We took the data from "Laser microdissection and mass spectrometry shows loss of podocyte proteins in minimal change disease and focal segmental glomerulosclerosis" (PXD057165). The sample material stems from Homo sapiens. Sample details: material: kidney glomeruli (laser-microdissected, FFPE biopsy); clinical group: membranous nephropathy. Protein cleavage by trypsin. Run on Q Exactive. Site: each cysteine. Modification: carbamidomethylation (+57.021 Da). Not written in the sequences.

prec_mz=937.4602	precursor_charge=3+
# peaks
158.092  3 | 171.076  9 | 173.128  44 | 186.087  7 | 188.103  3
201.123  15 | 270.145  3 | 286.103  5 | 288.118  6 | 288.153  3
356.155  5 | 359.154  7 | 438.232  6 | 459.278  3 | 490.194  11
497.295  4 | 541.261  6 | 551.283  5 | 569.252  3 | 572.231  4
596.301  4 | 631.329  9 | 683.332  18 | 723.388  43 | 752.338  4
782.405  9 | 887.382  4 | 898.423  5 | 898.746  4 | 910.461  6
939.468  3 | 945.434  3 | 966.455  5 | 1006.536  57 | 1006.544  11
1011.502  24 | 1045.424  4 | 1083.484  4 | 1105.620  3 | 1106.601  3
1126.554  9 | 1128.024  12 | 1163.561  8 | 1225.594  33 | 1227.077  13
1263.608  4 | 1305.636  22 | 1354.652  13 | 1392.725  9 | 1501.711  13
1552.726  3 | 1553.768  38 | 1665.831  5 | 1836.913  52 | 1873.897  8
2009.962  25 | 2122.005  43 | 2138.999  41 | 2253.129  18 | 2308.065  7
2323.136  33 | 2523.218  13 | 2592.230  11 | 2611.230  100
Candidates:
  TVSAEALESQELCGTEVPSVPEHGRK (0.99)
Modifications: only the fixed ones
Molecular formula: C117H192N34O44S
Theoretical neutral mass: 2809.3552 Da
Error: +1.3 ppm
Cleavages seen: 12 of 25
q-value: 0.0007
Protein: Alpha-2-macroglobulin (A2M, P01023)
Position in protein: 871-896
Taxon: Homo sapiens
Precursor neutral mass: 2809.359 Da
Peptide ends: one end was not made by the enzyme
Order not fixed by the main ion series: T1-V2, A4-E5, S9-E11, L12-C13, G14-E16, P18-V20, P21-E22, H23-K26
Assignments: 173.128 is a2, 201.123 is b2, 270.145 is b3-18, 288.118 is SAE internal, 288.153 is b3, 359.154 is SAEA internal, 497.295 is y4, 541.261 is b6-18, 723.388 is y6, 1006.544 is y9, 1105.620 is y10, 1126.554 is y20^2+, 1305.636 is y24^2+, 1392.725 is y13, 1665.831 is y15, 2009.962 is y18, 2122.005 is y19-17, 2138.999 is y19, 2323.136 is y21, 2523.218 is y23, 2592.230 is y24-18